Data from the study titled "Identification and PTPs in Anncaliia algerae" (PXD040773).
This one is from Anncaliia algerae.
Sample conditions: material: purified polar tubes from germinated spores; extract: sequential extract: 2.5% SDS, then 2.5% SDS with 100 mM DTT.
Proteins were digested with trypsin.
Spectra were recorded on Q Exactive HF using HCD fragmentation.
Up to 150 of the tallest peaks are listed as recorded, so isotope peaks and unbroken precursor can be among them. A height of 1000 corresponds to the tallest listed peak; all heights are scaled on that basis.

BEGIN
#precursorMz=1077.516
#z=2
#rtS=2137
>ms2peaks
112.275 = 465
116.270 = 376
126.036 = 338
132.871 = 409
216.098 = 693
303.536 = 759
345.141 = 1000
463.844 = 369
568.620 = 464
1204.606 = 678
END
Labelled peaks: 1204.606 (y(11)); 216.098 (b(2)); 345.141 (b(3))
Leading candidate: SQEITDEFGISC[Carbamidomethyl]PIETISK
Assignment confidence: low, 60%
Other contenders: none close